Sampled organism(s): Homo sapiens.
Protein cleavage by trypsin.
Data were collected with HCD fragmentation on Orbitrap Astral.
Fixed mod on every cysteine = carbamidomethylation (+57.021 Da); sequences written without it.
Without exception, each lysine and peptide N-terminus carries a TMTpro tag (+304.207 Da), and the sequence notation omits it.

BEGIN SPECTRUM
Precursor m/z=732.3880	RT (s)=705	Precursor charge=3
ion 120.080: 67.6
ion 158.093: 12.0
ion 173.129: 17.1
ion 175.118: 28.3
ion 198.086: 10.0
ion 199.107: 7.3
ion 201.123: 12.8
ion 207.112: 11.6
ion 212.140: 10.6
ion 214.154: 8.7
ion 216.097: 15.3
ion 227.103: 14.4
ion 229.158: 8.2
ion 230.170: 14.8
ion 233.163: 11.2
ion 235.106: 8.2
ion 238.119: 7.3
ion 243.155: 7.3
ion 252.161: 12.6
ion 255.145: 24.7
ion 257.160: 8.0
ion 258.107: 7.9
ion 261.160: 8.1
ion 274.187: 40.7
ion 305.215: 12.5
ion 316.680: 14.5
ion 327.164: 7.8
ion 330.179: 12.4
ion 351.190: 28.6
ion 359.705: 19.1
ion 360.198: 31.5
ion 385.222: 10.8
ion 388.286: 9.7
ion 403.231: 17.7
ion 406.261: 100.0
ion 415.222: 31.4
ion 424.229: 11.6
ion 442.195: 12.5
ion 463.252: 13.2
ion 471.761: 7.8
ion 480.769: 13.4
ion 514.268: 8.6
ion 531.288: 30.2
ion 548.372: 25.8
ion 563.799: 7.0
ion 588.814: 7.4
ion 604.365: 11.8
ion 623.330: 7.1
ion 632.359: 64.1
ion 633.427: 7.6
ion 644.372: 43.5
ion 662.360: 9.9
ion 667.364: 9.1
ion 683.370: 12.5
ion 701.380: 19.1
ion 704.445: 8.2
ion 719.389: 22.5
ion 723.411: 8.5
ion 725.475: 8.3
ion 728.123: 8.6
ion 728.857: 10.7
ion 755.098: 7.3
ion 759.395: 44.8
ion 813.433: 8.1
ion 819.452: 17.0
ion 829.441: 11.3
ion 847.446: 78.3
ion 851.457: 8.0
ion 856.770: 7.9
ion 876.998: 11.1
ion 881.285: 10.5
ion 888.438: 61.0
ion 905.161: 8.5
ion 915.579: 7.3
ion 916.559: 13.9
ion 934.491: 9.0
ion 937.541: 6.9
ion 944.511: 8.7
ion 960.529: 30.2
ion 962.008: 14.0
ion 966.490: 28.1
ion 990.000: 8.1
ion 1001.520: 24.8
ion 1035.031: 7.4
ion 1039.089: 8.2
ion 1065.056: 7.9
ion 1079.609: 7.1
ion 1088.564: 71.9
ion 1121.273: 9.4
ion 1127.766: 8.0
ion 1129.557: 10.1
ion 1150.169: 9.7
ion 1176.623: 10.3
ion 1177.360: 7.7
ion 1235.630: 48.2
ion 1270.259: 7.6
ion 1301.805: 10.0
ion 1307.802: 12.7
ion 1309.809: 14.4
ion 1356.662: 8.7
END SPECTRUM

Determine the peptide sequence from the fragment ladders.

A neutral mass of 2194.142 Da follows from the precursor at m/z 732.3880 with charge 3+.

y ions, from the C-terminus, starting at water plus a proton (19.018):
y1 175.118: +156.100 = R
y2 274.187: +99.069 = V
y3 403.231: +129.044 = E
y4 531.288: +128.057 = Q
y5 644.372: +113.084 = L/I
y6 759.395: +115.023 = D
y7 888.438: +129.043 = E
y8 1001.520: +113.082 = L/I
y9 1088.564: +87.044 = S
y10 1235.630: +147.066 = F
Interval from the last y ion to the full peptide (MH+): 959.52 = a gap (residues unknown)

b ladder, starting at 1.007 for a proton, read from the N-terminus:
b1 406.261: +405.254 = T with the terminal +304.21
b3 632.359: +226.098 = maybe E + P; order not shown
b4 719.389: +87.030 = S
b5 847.446: +128.057 = Q
b6 960.529: +113.083 = L/I

What the steps support is T{226.098}SQLFSLEDLQEVR; they leave the rest open. I and L are not distinguished.

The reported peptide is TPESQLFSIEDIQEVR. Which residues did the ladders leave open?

226.098: PE, 226.095 by calculation
Its calculated mass is 2194.144 Da, and the precursor gives 2194.142.

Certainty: near certain, 99%
Ion assignments:
120.080	immonium F
158.093	y1-NH3
173.129	int SI-CO
175.118	y1
198.086	int SQ-H2O
199.107	int PE-CO
201.123	int SI
207.112	int FS-CO
216.097	int SQ
227.103	int PE
233.163	int LF-CO
235.106	int FS
257.160	y2-NH3
258.107	int QE
261.160	int LF
274.187	y2
305.215	whole tag
385.222	y3-H2O
403.231	y3
406.261	b1
442.195	int PESQ
514.268	y4-NH3
531.288	y4
604.365	a3
632.359	b3
644.372	y5
701.380	b4-H2O
719.389	b4
759.395	y6
819.452	a5
829.441	b5-H2O
847.446	b5
888.438	y7
960.529	b6
1001.520	y8
1088.564	y9
1176.623	b8-H2O
1235.630	y10